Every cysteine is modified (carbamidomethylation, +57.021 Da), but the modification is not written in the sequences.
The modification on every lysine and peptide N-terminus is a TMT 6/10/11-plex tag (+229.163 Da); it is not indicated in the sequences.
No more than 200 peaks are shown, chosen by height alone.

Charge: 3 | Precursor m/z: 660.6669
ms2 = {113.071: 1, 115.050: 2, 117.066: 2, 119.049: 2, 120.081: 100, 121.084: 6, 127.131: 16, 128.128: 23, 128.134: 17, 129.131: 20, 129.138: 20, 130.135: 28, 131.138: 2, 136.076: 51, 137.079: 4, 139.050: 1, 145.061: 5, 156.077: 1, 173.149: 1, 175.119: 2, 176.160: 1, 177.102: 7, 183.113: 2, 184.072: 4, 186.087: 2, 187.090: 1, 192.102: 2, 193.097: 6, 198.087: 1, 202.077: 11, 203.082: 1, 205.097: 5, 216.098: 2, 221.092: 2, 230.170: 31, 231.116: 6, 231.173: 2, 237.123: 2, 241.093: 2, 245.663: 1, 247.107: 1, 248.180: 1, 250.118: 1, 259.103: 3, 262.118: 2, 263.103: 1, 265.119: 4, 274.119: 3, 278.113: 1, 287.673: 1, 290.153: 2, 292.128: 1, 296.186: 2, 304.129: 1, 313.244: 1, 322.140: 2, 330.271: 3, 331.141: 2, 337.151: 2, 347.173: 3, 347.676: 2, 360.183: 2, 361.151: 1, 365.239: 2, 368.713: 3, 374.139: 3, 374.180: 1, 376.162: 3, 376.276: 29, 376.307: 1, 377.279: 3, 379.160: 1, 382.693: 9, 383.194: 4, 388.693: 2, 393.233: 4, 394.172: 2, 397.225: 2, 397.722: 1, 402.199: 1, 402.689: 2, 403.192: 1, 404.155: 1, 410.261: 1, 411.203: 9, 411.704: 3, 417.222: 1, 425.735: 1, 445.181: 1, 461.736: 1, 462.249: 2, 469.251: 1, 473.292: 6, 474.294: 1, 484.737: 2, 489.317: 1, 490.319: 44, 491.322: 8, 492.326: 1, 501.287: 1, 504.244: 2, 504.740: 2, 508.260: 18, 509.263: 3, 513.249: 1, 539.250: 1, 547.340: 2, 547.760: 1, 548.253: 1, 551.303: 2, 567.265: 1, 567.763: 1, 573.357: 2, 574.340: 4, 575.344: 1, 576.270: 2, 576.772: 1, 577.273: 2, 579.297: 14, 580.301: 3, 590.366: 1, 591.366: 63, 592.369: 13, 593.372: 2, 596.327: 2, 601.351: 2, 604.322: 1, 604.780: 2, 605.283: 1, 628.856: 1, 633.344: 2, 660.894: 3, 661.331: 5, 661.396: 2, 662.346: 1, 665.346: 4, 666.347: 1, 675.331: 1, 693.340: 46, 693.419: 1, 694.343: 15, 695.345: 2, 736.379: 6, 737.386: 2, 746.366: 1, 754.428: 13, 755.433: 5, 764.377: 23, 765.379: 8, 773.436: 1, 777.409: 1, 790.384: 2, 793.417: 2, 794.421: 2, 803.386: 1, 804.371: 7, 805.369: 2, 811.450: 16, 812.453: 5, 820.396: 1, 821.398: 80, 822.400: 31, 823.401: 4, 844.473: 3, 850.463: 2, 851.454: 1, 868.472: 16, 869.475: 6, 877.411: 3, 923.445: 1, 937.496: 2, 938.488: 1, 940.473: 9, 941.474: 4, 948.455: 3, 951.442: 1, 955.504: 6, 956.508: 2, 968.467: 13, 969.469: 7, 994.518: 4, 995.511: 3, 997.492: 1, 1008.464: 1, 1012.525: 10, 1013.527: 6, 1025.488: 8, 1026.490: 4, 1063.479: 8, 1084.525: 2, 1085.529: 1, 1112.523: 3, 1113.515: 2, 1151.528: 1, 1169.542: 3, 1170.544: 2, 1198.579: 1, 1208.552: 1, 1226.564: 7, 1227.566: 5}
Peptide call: YDANAGFGSGGYTNK [0.99]
Theoretical neutral mass: 1978.9790 Da
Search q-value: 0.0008
Observed mass: 1978.979 Da
Order not fixed by the main ion series: none
Annotation:
GG internal	115.05
GS-CO internal	117.07
imm. F	120.08
imm. F 13C	121.08
tag reporter	127.13
tag reporter	128.13
tag reporter	128.13
tag reporter	129.13
tag reporter	129.14
tag reporter	130.14
tag reporter	131.14
imm. Y	136.08
imm. Y 13C	137.08
GS internal	145.06
GF-CO internal	177.10
AN internal	186.09
GY-CO internal	193.10
TN-H2O internal	198.09
GF internal	205.10
TN internal	216.10
GY internal	221.09
intact tag	230.17
intact tag 13C	231.17
YT-CO internal	237.12
y2(2+)	245.66
YT-H2O internal	247.11
GSGG internal	259.10
GFG internal	262.12
YT internal	265.12
FGS-H2O internal	274.12
GGY internal	278.11
y3-NH3(2+)	287.67
FGS internal	292.13
y3(2+)	296.19
GYT-H2O internal	304.13
GYT internal	322.14
YTN-H2O internal	361.15
a1	365.24
y4-H2O(2+)	368.71
y1	376.28
y1 13C	377.28
YTN internal	379.16
b1	393.23
y5-H2O(2+)	397.23
y6-H2O(2+)	425.74
y7-H2O(2+)	469.25
y2-NH3	473.29
y2-NH3 13C	474.29
y2	490.32
y2 13C	491.32
y2 13C2	492.33
b2	508.26
b2 13C	509.26
a3	551.30
y3-H2O	573.36
y3-NH3	574.34
y3-NH3 13C	575.34
b3	579.30
b3 13C	580.30
y3	591.37
y3 13C	592.37
y3 13C2	593.37
a4	665.35
a4 13C	666.35
b4-H2O	675.33
b4	693.34
b4 13C	694.34
b4 13C2	695.35
a5	736.38
a5 13C	737.39
b5-H2O	746.37
y4	754.43
y4 13C	755.43
b5	764.38
b5 13C	765.38
b6-H2O	803.39
b6-NH3	804.37
b6-NH3 13C	805.37
y5	811.45
y5 13C	812.45
b6	821.40
b6 13C	822.40
b6 13C2	823.40
y6-H2O	850.46
y6	868.47
y6 13C	869.48
y7-H2O	937.50
a7	940.47
a7 13C	941.47
b7-NH3	951.44
y7	955.50
y7 13C	956.51
b7	968.47
b7 13C	969.47
y8-H2O	994.52
a8	997.49
b8-NH3	1008.46
y8	1012.53
y8 13C	1013.53
b8	1025.49
b8 13C	1026.49
a9	1084.53
a9 13C	1085.53
b9	1112.52
b10-H2O	1151.53
b10	1169.54
b10 13C	1170.54
b11-H2O	1208.55
b11	1226.56
b11 13C	1227.57

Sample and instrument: Sampled organism(s): Chryseobacterium sp. P567. Sample conditions: strain: WX1; material: cells; time: 24 h; medium: doxycycline degradation medium. Protease for the digest: trypsin. Precursors were fragmented using HCD; instrument: Orbitrap Exploris 480.